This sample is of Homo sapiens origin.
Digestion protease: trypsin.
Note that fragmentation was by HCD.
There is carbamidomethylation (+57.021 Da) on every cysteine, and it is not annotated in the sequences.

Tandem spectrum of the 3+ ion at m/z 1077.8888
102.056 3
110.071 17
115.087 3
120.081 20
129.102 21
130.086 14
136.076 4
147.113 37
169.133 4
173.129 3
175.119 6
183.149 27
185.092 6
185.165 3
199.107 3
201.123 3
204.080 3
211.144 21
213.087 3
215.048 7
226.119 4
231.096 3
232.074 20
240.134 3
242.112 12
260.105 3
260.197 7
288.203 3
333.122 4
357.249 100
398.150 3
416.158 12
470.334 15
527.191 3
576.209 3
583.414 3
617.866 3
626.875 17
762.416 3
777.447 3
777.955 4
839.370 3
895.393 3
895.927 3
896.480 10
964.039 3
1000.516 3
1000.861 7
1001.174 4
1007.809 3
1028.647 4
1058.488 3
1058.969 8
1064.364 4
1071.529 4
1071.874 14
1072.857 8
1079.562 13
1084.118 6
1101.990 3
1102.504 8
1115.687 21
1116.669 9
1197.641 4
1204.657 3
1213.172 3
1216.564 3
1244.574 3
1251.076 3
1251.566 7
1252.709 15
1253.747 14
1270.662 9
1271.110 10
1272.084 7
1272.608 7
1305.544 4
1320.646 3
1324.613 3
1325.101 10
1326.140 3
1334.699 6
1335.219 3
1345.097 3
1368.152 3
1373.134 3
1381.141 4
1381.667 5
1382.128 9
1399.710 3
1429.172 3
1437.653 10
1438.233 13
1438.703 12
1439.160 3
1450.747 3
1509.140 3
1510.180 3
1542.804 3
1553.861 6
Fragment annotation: 147.113 (y1) | 260.197 (y2) | 357.249 (y3) | 470.334 (y4) | 583.414 (y5) | 1028.647 (y9) | 1115.687 (y10) | 626.875 (y11^2) | 777.447 (y14^2) | 1084.118 (y19^2) | 1334.699 (y23^2) | 232.074 (b2) | 333.122 (b3) | 1064.364 (b9) | 1305.544 (b11) | 839.370 (b14^2) | 1058.488 (b18^2) | 1101.990 (b19^2) | 1251.076 (b22^2) | 1324.613 (b23^2) | 1381.141 (b24^2) | 129.102 (y1-18) | 130.086 (y1-17) | 617.866 (y11-18^2) | 416.158 (b4-18) | 1429.172 (b25-17^2) | 204.080 (a2) | 1071.529 (p-18^3) | 1071.874 (p-17^3) | 173.129 (int SL-28) | 183.149 (int LP-28) | 201.123 (int SL) | 211.144 (int LP) | 213.087 (int TE-18) | 231.096 (int TE) | 260.105 (int MQ) | 102.056 (imm E) | 110.071 (imm H) | 120.081 (imm F) | 777.955 (y14^2 M+1) | 1251.566 (b22^2 M+1)
Assignment: ACTTEEDQEKLMQITSLHSLNAFLLPIK selected as M+1, 0.85; ACTTEEDQEKLMQ(+0.98)ITSLHSLNAFLLPIK, 0.05
Mods: only the fixed ones
Chemical formula: C141H232N36O46S2
Calculated monoisotopic mass: 3229.6363 Da
Matched intensity: 58%
Protein match: GMP synthase [glutamine-hydrolyzing] (GMPS, P49915)
Observed mass: 3230.645 Da (M+1 peak)
Order taken from the database: A1-C2, T4-E5, E6-E9, K10-L11, M12-I14, T15-L17, L20-A22